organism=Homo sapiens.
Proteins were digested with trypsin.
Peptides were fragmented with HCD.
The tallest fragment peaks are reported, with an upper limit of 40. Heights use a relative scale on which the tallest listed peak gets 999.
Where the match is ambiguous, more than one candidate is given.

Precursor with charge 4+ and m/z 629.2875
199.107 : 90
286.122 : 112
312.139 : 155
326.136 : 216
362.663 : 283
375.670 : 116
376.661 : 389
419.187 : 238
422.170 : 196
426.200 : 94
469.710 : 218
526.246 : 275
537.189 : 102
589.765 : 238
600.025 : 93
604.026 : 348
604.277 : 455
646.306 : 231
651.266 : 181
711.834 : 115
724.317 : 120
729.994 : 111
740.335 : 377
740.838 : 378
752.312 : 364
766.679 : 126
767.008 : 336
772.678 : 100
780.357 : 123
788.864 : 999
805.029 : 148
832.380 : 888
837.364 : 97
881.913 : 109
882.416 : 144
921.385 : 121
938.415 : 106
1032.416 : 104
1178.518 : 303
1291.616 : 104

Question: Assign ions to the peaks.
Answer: 788.86: y14++ | 832.38: y15++ | 604.28: y21++++ isotope | 376.66: b6++ | 740.84: b14++ | 740.34: y13++ | 752.31: b6 | 604.03: y21++++ | 1178.52: y10 | 526.25: y14+++ | 589.77: y10++ | 646.31: y11++ | 469.71: b8++ | 422.17: y3 | 651.27: int. PQC(cam)QH | 805.03: y21+++ | 882.42: y16++ isotope | 780.36: y14-NH3++ | 921.39: y7 | 724.32: a6 | 711.83: y12++ | 286.12: int. PGM | 729.99: y19+++ | 881.91: y16++ | 938.42: b8 | 1291.62: y11 | 772.68: y20+++ | 426.20: b7++ | 199.11: b2

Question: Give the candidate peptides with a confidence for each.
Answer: TPQC(cam)QHVSPGMLGSINRNDC(cam)DK
Probability: 99%